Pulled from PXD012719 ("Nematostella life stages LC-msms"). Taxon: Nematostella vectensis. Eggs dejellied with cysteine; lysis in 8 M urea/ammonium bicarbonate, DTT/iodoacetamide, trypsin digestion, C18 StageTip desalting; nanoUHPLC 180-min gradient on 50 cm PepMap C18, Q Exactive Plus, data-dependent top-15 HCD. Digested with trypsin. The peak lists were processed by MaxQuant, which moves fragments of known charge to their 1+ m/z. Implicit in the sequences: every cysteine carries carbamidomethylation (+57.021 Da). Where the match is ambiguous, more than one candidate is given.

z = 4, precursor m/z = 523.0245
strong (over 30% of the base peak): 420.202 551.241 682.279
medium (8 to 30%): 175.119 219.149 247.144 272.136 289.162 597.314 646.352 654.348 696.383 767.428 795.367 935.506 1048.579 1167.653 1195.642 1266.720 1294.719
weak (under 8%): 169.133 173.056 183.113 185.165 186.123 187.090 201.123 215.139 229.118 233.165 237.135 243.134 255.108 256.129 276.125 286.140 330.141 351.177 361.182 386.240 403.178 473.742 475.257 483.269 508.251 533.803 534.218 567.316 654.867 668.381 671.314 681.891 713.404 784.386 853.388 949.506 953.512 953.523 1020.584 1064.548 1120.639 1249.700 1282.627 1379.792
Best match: FVVHNVKELEVLMMMNR, probability 99%
Modified residues: none
Chemical formula: C92H153N25O24S3
Calculated mass: 2088.0682 Da
Precursor error: +0.3 ppm
Share of listed intensity explained: 71%
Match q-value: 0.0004
From protein: 60S ribosomal protein L32 (NEMVEDRAFT_v1g240738, A7RU93)
Assignments: y1 at 175.119 | y2 at 289.162 | y3 at 420.202 | y4 at 551.241 | y4^2 at 276.125 | y5 at 682.279 | y6 at 795.367 | b2 at 247.144 | b4 at 483.269 | b5 at 597.314 | b6 at 696.383 | b8 at 953.523 | b9^2 at 533.803 | b10 at 1195.642 | b11 at 1294.719 | y2-NH3 at 272.136 | y3-NH3 at 403.178 | y4-NH3 at 534.218 | b8-H2O at 935.506 | a2 at 219.149 | a10 at 1167.653 | a11 at 1266.720 | EV-CO internal at 201.123 | EL-CO internal at 215.139 | EV internal at 229.118 | VH internal at 237.135 | EL internal at 243.134 | VHN internal at 351.177